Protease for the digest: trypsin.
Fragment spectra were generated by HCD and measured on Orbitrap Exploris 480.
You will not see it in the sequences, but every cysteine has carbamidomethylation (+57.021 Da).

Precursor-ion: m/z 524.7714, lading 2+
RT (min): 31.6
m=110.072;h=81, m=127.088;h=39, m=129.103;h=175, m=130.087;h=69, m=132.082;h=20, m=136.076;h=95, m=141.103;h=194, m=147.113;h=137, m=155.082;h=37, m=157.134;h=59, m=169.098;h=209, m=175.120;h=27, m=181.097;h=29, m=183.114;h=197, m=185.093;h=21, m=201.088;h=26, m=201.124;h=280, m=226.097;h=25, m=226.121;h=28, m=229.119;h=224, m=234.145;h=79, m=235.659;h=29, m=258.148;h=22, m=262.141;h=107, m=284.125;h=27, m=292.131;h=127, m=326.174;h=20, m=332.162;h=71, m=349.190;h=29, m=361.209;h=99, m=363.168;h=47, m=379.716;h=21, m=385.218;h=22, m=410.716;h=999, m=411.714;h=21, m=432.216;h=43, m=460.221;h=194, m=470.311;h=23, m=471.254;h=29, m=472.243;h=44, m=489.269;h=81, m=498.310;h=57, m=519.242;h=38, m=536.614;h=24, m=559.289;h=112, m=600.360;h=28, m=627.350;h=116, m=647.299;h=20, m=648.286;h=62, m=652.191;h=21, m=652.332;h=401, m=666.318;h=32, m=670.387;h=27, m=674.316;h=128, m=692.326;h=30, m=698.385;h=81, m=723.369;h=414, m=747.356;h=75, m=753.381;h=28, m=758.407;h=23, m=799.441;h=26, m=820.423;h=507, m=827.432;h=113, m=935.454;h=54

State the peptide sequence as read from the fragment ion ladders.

The precursor m/z of 524.7714 at charge 2+ translates to a neutral mass of 1047.528 Da.

The y series goes from the C-terminus, and its starting value is water plus a proton (19.018):
y1 147.113: +128.095 = K
y2 262.141: +115.028 = D
y3 361.209: +99.068 = V
y4 489.269: +128.060 = Q
y5 652.332: +163.063 = Y
y6 723.369: +71.037 = A
y7 820.423: +97.054 = P
y8 935.454: +115.031 = D
Mass difference, last y ion to MH+: 113.08 = L/I

b ladder, starting at 1.007 for a proton, read from the N-terminus:
b2 229.119: +228.112 = a gap that fits D + L/I, or E + V, or M + P (order open)
b3 326.174: +97.055 = P

Result: LDPAYQVDK, 1047.524 Da (calculated). The steps do not tell L from I, so the letters chosen there are not shown by the ladders.

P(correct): 0.99
Labelled peaks: 129.103 y1-H2O, 130.087 y1-NH3, 136.076 immonium Y, 141.103 int PA-CO, 147.113 y1, 169.098 int PA, 201.124 a2, 229.119 b2, 262.141 y2, 284.125 int DPA, 292.131 int YQ, 326.174 b3, 332.162 int PAY, 361.209 y3, 363.168 int AYQ, 410.716 y7++, 460.221 int PAYQ, 471.254 y4-H2O, 472.243 y4-NH3, 489.269 y4, 559.289 int PAYQV, 652.332 y5, 674.316 int PAYQVD, 723.369 y6, 820.423 y7, 935.454 y8